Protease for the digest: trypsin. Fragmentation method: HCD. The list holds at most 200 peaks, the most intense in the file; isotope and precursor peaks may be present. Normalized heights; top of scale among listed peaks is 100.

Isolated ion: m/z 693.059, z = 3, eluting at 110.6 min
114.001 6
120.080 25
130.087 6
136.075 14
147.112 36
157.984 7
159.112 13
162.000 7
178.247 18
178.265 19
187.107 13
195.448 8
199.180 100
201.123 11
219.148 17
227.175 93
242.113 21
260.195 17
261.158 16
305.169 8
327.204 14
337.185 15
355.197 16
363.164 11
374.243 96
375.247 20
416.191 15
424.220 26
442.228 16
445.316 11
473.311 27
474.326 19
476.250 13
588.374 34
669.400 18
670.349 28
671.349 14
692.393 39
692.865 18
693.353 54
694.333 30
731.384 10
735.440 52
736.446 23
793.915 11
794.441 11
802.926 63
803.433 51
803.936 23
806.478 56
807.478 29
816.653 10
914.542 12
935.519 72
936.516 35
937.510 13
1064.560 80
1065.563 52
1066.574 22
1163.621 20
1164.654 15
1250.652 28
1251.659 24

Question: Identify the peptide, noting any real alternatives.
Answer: LIFVPGSISVEEAFNTLIK
ID confidence: high, 99%

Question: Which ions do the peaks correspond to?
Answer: 199.180 -> a2, 374.243 -> b3, 227.175 -> b2, 1064.560 -> y9, 935.519 -> y8, 802.926 -> y15(2+), 806.478 -> y7, 735.440 -> y6, 1065.563 -> y9 13C, 803.433 -> y15(2+) 13C, 147.112 -> y1, 936.516 -> y8 13C, 588.374 -> y5, 807.478 -> y7 13C, 1250.652 -> y11, 473.311 -> b4, 120.080 -> immonium F, 1251.659 -> y11 13C, 736.446 -> y6 13C, 803.936 -> y15(2+) 13C2, 1066.574 -> y9 13C2, 242.113 -> internal PGS, 375.247 -> b3 13C, 1163.621 -> y10, 474.326 -> y4, 260.195 -> y2, 355.197 -> internal PGSI, 261.158 -> internal IF, 442.228 -> internal PGSIS, 187.107 -> internal SV, 476.250 -> internal FNTL, 159.112 -> internal SV-CO, 914.542 -> b9, 201.123 -> internal SI, 363.164 -> internal FNT, 793.915 -> y15-H2O(2+), 445.316 -> a4, 130.087 -> y1-NH3

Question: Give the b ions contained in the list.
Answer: b2, b3, b4 and b9.

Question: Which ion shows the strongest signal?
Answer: The peak at m/z 199.180 comes from a2, that is, the first 2 residues (LI), charge 1+, minus CO.